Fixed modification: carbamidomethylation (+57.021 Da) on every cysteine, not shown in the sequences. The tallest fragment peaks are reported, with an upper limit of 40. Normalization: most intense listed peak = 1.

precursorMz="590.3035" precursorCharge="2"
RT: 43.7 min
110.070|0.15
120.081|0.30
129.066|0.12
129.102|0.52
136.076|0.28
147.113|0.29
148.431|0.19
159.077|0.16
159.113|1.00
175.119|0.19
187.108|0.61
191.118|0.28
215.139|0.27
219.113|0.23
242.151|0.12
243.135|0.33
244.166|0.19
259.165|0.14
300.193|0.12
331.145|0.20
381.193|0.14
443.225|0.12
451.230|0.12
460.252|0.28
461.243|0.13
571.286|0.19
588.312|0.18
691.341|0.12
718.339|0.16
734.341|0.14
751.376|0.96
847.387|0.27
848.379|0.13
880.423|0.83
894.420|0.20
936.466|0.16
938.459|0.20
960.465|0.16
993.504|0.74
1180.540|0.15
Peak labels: [(147.113, "y1"), (460.252, "y4"), (588.312, "y5"), (751.376, "y6"), (880.423, "y7"), (993.504, "y8"), (187.108, "b2"), (300.193, "b3"), (129.102, "y1-18"), (443.225, "y4-17"), (571.286, "y5-17"), (159.113, "a2"), (215.139, "internal-LE-28"), (243.135, "internal-LE"), (136.076, "imm. Y")]
Top candidate: SVLEYQNQAK
Confidence: 99%
Modifications: none; Monoisotopic mass: 1178.5932 Da; Precursor mass error: -0.6 ppm; Matched intensity: 61%; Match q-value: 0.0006; From protein: Longin domain-containing protein (g.8902, A0A1B6GMV1); Position in protein: 29-38; Residues the ladder does not order: S1-V2, N7-A9

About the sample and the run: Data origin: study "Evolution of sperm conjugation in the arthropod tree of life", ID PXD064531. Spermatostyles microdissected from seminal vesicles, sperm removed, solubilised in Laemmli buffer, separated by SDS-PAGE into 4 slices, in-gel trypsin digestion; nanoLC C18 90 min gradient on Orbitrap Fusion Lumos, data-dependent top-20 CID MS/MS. The sample: organism: Cuerna striata; material: spermatostyles (pooled from several males); extract: SDS-PAGE gel slice, in-gel tryptic digest; fraction: gel slice 4. The digest was prepared with trypsin. The instrument in this experiment was Orbitrap Fusion Lumos.